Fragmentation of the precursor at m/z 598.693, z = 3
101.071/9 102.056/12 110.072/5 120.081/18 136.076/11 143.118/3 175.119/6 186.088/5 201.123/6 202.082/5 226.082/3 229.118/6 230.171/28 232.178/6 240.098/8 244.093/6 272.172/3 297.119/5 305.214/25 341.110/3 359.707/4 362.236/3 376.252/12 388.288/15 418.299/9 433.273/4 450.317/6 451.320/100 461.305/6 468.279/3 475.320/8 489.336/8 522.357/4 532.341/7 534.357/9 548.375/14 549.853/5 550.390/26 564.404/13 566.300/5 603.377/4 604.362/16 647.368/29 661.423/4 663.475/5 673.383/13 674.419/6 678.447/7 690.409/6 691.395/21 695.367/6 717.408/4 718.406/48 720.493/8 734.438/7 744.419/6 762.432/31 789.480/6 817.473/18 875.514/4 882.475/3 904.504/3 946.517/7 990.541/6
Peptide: (tmtpro)-GLGDAVEQGLVK(tmtpro)
Confidence: confident
Modified residues: a TMTpro tag on the N-terminus and a TMTpro tag on K12; Calculated monoisotopic mass: 1793.0544 Da; Intensity explained: 46%; Bond coverage: 11 of 11; Measured neutral mass: 1793.057 Da
Peaks accounted for: 101.071: Q immonium, 102.056: E immonium, 244.093: int GDA, 305.214: tag ion, 362.236: b1, 451.320: y1, 475.320: b2, 532.341: b3, 550.390: y2, 647.368: b4, 663.475: y3, 690.409: a5, 718.406: b5, 720.493: y4, 789.480: a6, 817.473: b6, 946.517: b7

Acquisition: The material is from Arabidopsis thaliana. The sample: material: seedlings; medium: MS solid medium. The digesting enzyme was trypsin. Run on Q Exactive HF, fragmented with HCD.